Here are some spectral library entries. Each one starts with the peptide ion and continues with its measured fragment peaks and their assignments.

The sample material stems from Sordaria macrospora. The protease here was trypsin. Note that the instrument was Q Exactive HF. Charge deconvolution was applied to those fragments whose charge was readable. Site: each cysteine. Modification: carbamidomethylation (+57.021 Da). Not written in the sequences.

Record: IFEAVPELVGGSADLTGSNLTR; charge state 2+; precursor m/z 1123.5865
(175.119, 65) y1
(185.165, 59)
(199.108, 78) int(PE-CO)
(201.087, 172) int(EA)
(227.103, 426) int(PE)
(233.166, 550) a2
(261.160, 840) b2
(277.118, 283) int(FE)
(282.145, 62) int(EAV-H2O)
(284.197, 74)
(300.155, 206) int(EAV)
(315.205, 57)
(323.105, 43)
(330.582, 52)
(340.187, 508) int(PEL)
(348.156, 915) int(FEA)
(390.202, 516) b3
(402.205, 72)
(411.264, 75)
(413.239, 217)
(419.229, 224)
(433.243, 68) a4
(433.308, 56)
(439.255, 77) int(VPEL)
(447.225, 626) int(FEAV)
(461.241, 806) b4
(515.284, 70)
(532.311, 259) a5
(560.306, 105) b5
(748.397, 70) y7
(861.481, 219) y8
(1094.860, 50)
(1134.564, 49) y11
(1191.587, 65) y12
(1199.957, 48)
(1248.622, 451) y13
(1249.605, 208)
(1347.676, 110) y14
(1461.787, 47)
(1552.228, 197)
(1686.874, 1000) y17
(1688.862, 107)
Estimated confidence: 99%